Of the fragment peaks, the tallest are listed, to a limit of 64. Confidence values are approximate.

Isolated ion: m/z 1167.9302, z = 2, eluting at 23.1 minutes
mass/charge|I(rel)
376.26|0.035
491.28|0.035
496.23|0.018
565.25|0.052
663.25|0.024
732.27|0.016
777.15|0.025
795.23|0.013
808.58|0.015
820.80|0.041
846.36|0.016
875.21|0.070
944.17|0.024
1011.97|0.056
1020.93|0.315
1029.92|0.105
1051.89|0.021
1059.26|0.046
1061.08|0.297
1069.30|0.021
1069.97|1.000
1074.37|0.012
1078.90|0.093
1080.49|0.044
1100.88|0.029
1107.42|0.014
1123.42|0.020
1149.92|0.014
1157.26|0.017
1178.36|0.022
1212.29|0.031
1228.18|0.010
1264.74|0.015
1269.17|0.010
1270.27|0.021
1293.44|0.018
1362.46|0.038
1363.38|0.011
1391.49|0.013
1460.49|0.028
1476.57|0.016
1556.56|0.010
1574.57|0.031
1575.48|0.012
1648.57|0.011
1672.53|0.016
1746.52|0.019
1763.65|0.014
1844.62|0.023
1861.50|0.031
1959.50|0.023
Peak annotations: {"y1": 376.26, "y2": 491.28, "y8": 1178.36, "y10": 1460.49, "b2": 496.23, "b5": 875.21, "b9": 1391.49, "b13": 1844.62, "b14": 1959.50, "y6-H3PO4": 846.36, "y8-H3PO4": 1080.49, "y10-H3PO4": 1362.46, "b3-H3PO4": 565.25, "b5-H3PO4": 777.15, "b7-H3PO4": 1059.26, "b9-H3PO4": 1293.44, "b13-H3PO4": 1746.52, "b14-H3PO4": 1861.50, "y10-H3PO4 isotope": 1363.38}
Best match: [+229.1629]-EHS[+79.9663]PDS[+79.9663]DAYNS[+79.9663]GDDK[+229.1629]
Confidence in the match: almost certain
Modifications: a TMT 6/10/11-plex tag on the N-terminus, phosphorylation on S3, phosphorylation on S6, phosphorylation on S11 and a TMT 6/10/11-plex tag on K15 | Molecular formula: C81[13C]8H136N21[15N]2O44P3 | Calculated mass: 2333.8533 Da | Error: -3.2 ppm | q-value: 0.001 | Protein: Zinc finger CCCH domain-containing protein 13 (ZC3H13, Q5T200)

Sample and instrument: The sample material stems from Homo sapiens. The sample: strain: HEK293T; material: cells; extract: phosphopeptide enrichment (Fe-NTA); fraction: 1. The enzyme used for digestion was trypsin. The measurements used Orbitrap Fusion Lumos as the mass spectrometer and CID for fragmentation. Low-resolution MS/MS; allow 0.5 m/z on fragment masses.